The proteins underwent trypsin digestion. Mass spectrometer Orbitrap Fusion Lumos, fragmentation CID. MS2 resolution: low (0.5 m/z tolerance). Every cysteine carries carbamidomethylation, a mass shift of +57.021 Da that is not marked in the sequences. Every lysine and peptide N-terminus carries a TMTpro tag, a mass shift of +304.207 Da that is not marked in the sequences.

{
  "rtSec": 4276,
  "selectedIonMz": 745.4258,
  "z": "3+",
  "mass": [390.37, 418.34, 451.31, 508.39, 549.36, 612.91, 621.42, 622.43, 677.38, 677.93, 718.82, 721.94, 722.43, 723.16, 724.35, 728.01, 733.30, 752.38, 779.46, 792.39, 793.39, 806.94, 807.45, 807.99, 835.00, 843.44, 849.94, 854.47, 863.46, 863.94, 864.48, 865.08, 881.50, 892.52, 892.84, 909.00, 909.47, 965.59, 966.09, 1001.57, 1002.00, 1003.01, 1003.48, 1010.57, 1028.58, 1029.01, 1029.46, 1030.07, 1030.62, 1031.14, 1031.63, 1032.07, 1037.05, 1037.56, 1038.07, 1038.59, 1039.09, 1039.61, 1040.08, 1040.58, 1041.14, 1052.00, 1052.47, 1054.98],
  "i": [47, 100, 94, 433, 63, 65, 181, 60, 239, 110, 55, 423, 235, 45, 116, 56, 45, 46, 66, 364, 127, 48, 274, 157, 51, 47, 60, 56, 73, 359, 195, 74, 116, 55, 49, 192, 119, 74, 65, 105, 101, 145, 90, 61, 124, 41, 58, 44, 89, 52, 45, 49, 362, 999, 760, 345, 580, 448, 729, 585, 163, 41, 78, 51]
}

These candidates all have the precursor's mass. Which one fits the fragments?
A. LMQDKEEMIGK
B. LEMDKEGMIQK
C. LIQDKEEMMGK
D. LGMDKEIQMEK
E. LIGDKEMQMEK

The peptide is LMQDKEEMIGK (A). Compare the matched b and y ions: 18 for A, 8 for B, 8 for C, 4 for D and 4 for E.

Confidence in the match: confident
Marked peaks:
  390.37 a1
  418.34 b1
  451.31 y1
  508.39 y2
  549.36 b2
  612.91 b5++
  621.42 y3
  622.43 y3 isotope
  677.38 b3 or b6++
  721.94 y7++
  752.38 y4
  779.46 y8++
  792.39 b4
  793.39 b4 isotope
  807.45 b8++
  843.44 y9++
  863.94 b9++
  881.50 y5
  892.52 b10++
  909.00 y10++
  1010.57 y6